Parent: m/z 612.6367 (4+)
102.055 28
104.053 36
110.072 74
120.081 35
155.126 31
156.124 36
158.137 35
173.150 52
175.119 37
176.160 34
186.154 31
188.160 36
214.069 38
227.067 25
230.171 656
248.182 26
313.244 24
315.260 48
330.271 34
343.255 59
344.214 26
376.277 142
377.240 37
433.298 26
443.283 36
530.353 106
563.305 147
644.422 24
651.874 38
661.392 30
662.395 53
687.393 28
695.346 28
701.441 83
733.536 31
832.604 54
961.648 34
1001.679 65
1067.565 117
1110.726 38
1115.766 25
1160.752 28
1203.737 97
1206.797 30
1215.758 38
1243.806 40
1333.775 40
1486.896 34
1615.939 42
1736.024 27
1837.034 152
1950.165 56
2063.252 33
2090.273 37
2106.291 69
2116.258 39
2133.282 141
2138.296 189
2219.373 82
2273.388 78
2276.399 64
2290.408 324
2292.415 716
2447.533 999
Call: [TMT6plex]-LSTLK[TMT6plex]IENEEVK[TMT6plex]K[TMT6plex]
Estimated confidence: 0.90
Alternative assignments: none
Modifications: a TMT 6/10/11-plex tag on the N-terminus, a TMT 6/10/11-plex tag on K5, a TMT 6/10/11-plex tag on K12 and a TMT 6/10/11-plex tag on K13
Chemical formula: C99[13C]16H199N21[15N]4O31
Bond coverage: 9 of 12
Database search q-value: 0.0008
Ion assignments:
imm(E) 102.055
whole tag 230.171
a1 315.260
b1 343.255
y1 376.277
b4 644.422
y2 733.536
y3 832.604
y4 961.648
b5 1001.679
b7 1243.806
y7 1333.775
b9 1486.896
b10 1615.939
parent 2447.533

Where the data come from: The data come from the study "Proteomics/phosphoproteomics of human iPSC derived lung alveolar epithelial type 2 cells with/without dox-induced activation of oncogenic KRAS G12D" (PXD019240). The sample is from Homo sapiens. Sample details: strain: iPSC line with NKX2-1 GFP and SFTPC tdTomato reporters; material: iPSC-derived alveolar epithelial type 2 cells; genotype: doxycycline-inducible KRAS G12D in AAVS1; extract: whole proteome; tmt mix: doxycycline vs vehicle. Protein cleavage by trypsin. Spectrometer: Q Exactive HF-X. The software merged each recognised isotope cluster into one peak at charge 1.